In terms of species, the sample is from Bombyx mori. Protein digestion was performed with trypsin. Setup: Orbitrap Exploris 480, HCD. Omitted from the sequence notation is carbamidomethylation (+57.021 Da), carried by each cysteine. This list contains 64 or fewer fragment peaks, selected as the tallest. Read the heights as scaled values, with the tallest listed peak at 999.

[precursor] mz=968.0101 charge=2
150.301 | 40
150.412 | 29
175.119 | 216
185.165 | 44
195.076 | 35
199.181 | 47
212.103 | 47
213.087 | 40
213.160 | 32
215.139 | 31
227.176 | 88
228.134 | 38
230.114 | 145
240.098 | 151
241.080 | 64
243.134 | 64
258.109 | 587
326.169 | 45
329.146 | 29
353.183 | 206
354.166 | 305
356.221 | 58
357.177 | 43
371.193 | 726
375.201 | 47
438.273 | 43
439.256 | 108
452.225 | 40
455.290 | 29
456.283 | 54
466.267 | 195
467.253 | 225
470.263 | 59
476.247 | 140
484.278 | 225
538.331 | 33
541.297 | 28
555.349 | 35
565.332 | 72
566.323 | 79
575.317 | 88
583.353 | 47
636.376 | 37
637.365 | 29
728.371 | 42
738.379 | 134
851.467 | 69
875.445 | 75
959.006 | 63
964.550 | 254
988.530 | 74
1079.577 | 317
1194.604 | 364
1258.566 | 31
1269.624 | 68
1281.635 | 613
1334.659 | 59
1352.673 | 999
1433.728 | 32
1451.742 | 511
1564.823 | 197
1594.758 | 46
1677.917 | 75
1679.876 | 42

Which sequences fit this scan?
QELLVASN[+0.9840]DLLYVTAER, 99%

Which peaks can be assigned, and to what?
175.12 y1, 375.20 y3, 476.25 y4, 575.32 y5, 738.38 y6, 851.47 y7, 964.55 y8, 1079.58 y9, 1194.60 y10, 1281.64 y11, 1352.67 y12, 1451.74 y13, 1564.82 y14, 1677.92 y15, 258.11 b2, 371.19 b3, 484.28 b4, 1334.66 y12-H2O, 1433.73 y13-H2O, 240.10 b2-H2O, 241.08 b2-NH3, 353.18 b3-H2O, 354.17 b3-NH3, 466.27 b4-H2O, 467.25 b4-NH3, 565.33 b5-H2O, 566.32 b5-NH3, 636.38 b6-H2O, 230.11 a2, 456.28 a4, 959.01 precursor-H2O²⁺, 185.17 LV-CO internal, 199.18 LL-CO internal, 213.16 LV internal, 215.14 EL-CO internal, 227.18 LL internal, 243.13 EL internal, 356.22 ELL internal, 455.29 ELLV internal

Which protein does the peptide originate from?
Apolipophorins (A0A8R2AHC4), residues 901 to 917; the same sequence is also encoded elsewhere (other genes: 2).

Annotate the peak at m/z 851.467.
Ion y7 is the peak at m/z 851.467: the last 7 residues (LYVTAER), charge 1+.

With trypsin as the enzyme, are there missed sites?
Zero missed sites.

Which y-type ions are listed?
y1, y3, y4, y5, y6, y7, y8, y9, y10, y11, y12, y13, y14 and y15.